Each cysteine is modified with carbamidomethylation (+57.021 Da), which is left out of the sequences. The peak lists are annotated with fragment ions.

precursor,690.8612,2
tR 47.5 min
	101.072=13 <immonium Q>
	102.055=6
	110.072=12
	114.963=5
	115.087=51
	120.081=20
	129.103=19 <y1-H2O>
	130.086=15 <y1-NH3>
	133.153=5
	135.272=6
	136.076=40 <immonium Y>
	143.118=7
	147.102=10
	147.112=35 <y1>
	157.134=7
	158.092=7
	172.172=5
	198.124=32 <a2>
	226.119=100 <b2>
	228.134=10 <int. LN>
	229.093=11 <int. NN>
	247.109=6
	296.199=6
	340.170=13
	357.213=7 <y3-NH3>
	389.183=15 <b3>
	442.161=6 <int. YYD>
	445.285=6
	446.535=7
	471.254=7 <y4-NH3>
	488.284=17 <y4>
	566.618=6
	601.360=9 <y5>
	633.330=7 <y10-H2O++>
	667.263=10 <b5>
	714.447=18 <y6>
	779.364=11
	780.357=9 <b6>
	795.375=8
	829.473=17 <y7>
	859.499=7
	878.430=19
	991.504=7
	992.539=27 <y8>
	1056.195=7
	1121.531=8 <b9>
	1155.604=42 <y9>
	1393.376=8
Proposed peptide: PQYYDLLNNIK
Est. probability: 0.99
Calculated mass: 1379.7085 Da
Bonds covered: 8 of 10
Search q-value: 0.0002
Neutral mass: 1379.708 Da

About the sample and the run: The proteins were cleaved with trypsin. The measurements used Q Exactive HF as the mass spectrometer and HCD for fragmentation.